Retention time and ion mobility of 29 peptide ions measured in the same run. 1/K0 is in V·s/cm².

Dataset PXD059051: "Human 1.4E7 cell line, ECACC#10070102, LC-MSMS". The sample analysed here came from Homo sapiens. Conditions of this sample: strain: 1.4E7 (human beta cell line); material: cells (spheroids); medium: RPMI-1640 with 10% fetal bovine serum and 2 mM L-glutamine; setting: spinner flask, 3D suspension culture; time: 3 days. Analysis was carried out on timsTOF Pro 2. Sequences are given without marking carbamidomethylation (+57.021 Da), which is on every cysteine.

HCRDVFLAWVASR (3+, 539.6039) RT 32.9 min; 1/K0 = 0.759
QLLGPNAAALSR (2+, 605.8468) RT 23.7 min; 1/K0 = 0.911
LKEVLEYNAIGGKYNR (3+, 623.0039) RT 20.8 min; 1/K0 = 0.902
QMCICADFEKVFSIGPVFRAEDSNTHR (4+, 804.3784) RT 40.3 min; 1/K0 = 0.968
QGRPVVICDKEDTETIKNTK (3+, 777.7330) RT 11.1 min; 1/K0 = 0.963
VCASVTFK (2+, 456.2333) RT 15.3 min; 1/K0 = 0.782
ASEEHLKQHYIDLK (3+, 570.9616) RT 13.4 min; 1/K0 = 0.830
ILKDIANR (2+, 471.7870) RT 10.0 min; 1/K0 = 0.807
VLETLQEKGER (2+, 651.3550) RT 11.1 min; 1/K0 = 0.940
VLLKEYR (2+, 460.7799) RT 12.1 min; 1/K0 = 0.844
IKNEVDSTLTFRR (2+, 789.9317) RT 16.8 min; 1/K0 = 1.046
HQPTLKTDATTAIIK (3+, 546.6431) RT 15.9 min; 1/K0 = 0.823
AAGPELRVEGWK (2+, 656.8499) RT 22.6 min; 1/K0 = 0.943
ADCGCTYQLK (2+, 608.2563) RT 12.1 min; 1/K0 = 0.894
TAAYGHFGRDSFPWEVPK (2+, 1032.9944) RT 30.7 min; 1/K0 = 1.221
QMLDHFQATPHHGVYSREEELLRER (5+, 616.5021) RT 21.2 min; 1/K0 = 0.895
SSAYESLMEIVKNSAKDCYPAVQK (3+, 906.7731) RT 38.4 min; 1/K0 = 1.104
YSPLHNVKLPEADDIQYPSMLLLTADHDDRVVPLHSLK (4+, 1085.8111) RT 37.4 min; 1/K0 = 1.192
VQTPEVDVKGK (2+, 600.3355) RT 11.0 min; 1/K0 = 0.907
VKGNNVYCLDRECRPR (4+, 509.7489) RT 10.5 min; 1/K0 = 0.767
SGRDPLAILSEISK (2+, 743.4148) RT 37.6 min; 1/K0 = 0.993
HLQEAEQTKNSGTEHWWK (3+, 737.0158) RT 13.5 min; 1/K0 = 0.974
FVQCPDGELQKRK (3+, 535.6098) RT 9.9 min; 1/K0 = 0.760
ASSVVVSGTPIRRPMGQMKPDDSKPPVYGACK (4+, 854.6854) RT 18.6 min; 1/K0 = 1.023
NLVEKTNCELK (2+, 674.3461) RT 11.0 min; 1/K0 = 0.964
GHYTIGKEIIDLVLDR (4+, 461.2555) RT 41.0 min; 1/K0 = 0.773
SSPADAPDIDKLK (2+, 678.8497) RT 17.2 min; 1/K0 = 0.987
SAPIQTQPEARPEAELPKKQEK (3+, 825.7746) RT 11.9 min; 1/K0 = 1.037
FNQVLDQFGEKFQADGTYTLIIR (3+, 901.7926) RT 40.0 min; 1/K0 = 1.122